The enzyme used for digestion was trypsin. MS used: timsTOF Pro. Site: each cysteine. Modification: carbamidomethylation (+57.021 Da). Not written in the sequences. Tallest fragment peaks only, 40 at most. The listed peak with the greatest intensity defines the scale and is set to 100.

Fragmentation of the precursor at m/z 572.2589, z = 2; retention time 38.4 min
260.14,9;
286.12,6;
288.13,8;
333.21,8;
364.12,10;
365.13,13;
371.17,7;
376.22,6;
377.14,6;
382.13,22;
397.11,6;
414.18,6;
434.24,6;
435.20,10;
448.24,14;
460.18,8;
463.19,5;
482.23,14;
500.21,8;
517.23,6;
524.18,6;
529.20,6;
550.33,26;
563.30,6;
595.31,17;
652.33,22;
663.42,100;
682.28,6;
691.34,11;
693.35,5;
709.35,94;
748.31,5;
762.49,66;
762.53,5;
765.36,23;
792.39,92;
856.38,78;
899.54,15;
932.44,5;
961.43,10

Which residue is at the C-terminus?
Lysine, written K.

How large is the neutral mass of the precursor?
1142.503 Da, the result of (m/z minus 1.00728) times 2.

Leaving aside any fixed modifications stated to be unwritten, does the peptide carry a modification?
Yes, oxidation on M3.

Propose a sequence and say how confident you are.
TWM[Oxidation]GGFDSVK, probability 99%

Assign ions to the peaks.
260.14: a2, 288.13: b2, 333.21: y3, 371.17: b3-CH4SO, 377.14: GGFD internal, 448.24: y4, 595.31: y5, 652.33: y6, 691.34: y7-H2O, 709.35: y7, 792.39: y8-CH4SO, 856.38: y8
Further peaks fit a co-eluting peptide: EDHVLVYIR, 2+, precursor 572.31. Ions: 382.13: b3, 550.33: y4, 663.42: y5, 693.35: b6, 762.49: y6, 899.54: y7